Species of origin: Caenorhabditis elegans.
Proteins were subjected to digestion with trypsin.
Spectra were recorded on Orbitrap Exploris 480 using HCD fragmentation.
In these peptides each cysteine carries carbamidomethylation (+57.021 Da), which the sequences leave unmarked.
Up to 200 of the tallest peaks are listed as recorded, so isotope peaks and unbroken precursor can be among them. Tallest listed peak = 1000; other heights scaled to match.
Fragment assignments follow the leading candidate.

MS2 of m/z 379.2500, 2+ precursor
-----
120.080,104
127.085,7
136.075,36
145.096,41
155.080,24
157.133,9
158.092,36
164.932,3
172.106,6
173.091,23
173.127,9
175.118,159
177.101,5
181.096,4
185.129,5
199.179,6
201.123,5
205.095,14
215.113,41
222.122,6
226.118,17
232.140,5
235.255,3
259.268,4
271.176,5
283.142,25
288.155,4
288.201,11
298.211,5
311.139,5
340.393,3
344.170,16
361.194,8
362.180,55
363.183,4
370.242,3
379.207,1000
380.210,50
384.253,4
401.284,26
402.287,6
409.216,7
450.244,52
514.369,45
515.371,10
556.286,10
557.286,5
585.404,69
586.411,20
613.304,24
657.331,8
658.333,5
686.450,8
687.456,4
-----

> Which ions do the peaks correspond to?
175.118 (y1 +R); 288.201 (y2 +L); 401.284 (y3 +L); 514.369 (y4 +L); 585.404 (y5 +A); 686.450 (y6 +T); 173.091 (b2 +AT); 158.092 (y1-NH3); 271.176 (y2-NH3); 384.253 (y3-NH3); 155.080 (b2-H2O); 226.118 (b3-H2O); 145.096 (a2); 370.242 (p-H2O^2); 157.133 (internal AL-CO); 185.129 (internal AL); 298.211 (internal ALL); 402.287 (y3 isotope); 515.371 (y4 isotope); 586.411 (y5 isotope); 687.456 (y6 isotope)

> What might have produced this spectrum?
ATALLLR
How sure: near certain

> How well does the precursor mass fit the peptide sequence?
Using the theoretical m/z of 379.2502, one obtains an error of -0.4 ppm.

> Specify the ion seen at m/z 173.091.
m/z: 173.091 | Ion: b2 | Description: the first 2 residues (AT), charge 1+

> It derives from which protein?
WD and tetratricopeptide repeats protein 1 (adpr-1, Q4W5Q8), residues 333 to 339.

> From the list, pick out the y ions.
y1, y2, y3, y4, y5 and y6.